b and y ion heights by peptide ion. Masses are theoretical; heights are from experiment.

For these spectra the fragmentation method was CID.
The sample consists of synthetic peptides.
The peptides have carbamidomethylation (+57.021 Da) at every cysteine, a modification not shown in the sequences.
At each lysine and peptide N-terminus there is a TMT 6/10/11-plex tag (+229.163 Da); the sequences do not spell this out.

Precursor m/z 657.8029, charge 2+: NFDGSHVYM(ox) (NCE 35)
329.117	48	y(2)
344.213	1	b(1)
428.185	7	y(3)
444.214	100	b(6)++
491.282	2	b(2)
493.748	76	b(7)++
565.244	4	y(4)
575.280	59	b(8)++
606.308	27	b(3)
663.330	2	b(4)
709.297	14	y(6)
750.362	14	b(5)
824.324	1	y(7)
887.421	34	b(6)
986.489	73	b(7)
1149.553	2	b(8)

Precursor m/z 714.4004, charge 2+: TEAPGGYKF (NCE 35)
331.218	10	b(1)
449.255	2	y(6)++
460.260	60	b(2)
523.344	9	y(2)
531.298	50	b(3)
628.350	2	b(4)
631.861	33	b(8)++
685.372	3	b(5)
686.407	5	y(3)
742.393	5	b(6)
743.429	8	y(4)
800.450	9	y(5)
897.503	100	y(6)
905.457	6	b(7)
968.540	39	y(7)
1097.583	14	y(8)

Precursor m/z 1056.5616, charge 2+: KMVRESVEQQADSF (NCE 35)
587.428	3	b(1)
644.894	2	b(7)++
695.299	2	y(6)
709.416	9	b(8)++
718.469	2	b(2)
773.445	7	b(9)++
817.537	2	b(3)
837.474	14	b(10)++
872.993	9	b(11)++
930.506	100	b(12)++
973.638	6	b(4)
1102.681	2	b(5)
1288.781	3	b(7)
1295.586	1	y(11)
1417.824	5	b(8)
1525.695	2	y(13)
1545.882	2	b(9)